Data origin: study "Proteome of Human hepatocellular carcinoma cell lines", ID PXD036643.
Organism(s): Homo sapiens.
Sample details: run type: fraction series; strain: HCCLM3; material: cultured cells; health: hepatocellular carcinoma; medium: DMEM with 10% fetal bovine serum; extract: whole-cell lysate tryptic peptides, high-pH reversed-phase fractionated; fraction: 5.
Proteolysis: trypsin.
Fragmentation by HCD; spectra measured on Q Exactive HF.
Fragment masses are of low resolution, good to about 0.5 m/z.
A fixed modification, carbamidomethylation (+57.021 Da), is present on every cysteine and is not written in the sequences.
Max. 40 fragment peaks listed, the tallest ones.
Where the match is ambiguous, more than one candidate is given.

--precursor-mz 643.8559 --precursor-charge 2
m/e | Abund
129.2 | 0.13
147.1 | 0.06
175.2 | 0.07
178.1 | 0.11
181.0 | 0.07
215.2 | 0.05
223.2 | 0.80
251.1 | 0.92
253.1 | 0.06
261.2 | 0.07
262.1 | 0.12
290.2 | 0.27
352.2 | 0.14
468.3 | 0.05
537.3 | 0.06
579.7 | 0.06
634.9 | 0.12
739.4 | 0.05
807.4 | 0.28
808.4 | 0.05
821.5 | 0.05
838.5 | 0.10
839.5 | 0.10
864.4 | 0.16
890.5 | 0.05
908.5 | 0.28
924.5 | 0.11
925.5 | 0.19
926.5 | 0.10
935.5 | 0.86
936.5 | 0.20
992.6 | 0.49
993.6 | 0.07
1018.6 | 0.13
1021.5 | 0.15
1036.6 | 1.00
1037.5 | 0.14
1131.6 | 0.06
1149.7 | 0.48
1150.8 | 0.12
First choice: HLTPVTLELGGK, carrying a sodium ion in place of a proton (+21.982 Da) at an undetermined site (90%)
Neutral mass: 1285.697 Da
Annotation: 129.2 [y1-H2O] | 147.1 [y1] | 223.2 [a2] | 251.1 [b2] | 261.2 [y3] | 352.2 [b3] | 468.3 [y9++] | 634.9 [prec-H2O++] | 739.4 [y7] | 821.5 [y8-NH3] | 838.5 [y8] | 935.5 [y9] | 936.5 [y9 isotope] | 1018.6 [y10-H2O] | 1036.6 [y10] | 1037.5 [y10 isotope] | 1131.6 [y11-H2O] | 1149.7 [y11] | 1150.8 [y11 isotope]